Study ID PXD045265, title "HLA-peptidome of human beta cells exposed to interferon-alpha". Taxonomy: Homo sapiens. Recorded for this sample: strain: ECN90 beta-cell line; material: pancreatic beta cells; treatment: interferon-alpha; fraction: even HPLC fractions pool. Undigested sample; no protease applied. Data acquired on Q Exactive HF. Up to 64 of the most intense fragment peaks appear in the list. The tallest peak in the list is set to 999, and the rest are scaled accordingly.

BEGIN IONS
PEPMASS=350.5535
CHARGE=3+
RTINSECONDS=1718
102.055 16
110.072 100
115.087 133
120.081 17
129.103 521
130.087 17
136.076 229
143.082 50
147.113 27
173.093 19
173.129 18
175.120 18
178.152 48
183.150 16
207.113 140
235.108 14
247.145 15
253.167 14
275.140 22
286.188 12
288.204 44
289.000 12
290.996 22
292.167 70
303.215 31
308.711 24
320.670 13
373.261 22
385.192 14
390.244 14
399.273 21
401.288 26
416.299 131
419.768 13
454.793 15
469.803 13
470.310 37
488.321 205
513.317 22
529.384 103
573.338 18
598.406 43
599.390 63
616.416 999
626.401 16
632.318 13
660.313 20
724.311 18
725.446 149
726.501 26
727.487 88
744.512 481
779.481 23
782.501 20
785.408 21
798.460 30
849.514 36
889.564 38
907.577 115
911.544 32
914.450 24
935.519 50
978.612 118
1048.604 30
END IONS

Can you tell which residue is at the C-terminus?
That is lysine (K).

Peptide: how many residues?
9 residues.

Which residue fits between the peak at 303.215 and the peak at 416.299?
Here the gap is 113.084, a match for leucine or isoleucine (L/I) with its residue mass of 113.084.

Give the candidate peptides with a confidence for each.
AAYKSILRK (confident)

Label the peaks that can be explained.
115.087 is a2, 129.103 is y1-H2O, 130.087 is y1-NH3, 136.076 is immonium Y, 143.082 is b2, 147.113 is y1, 207.113 is internal AY-CO, 235.108 is internal AY, 286.188 is y2-NH3, 292.167 is internal YK, 303.215 is y2, 308.711 is y5^2, 399.273 is y3-NH3, 416.299 is y3, 470.310 is internal SILR, 529.384 is y4, 598.406 is y5-H2O, 599.390 is y5-NH3, 616.416 is y5, 726.501 is y6-H2O, 727.487 is y6-NH3, 744.512 is y6, 889.564 is y7-H2O, 907.577 is y7, 978.612 is y8

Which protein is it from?
DmX-like protein 1 (DMXL1, Q9Y485), residues 1739 to 1747.

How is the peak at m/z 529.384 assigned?
mz=529.384; ion=y4; description=the last 4 residues (ILRK), charge 1+

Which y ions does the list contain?
y1, y2, y3, y4, y5, y6, y7 and y8.

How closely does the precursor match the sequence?
theoretical_mz=350.5537; error=-0.6 ppm.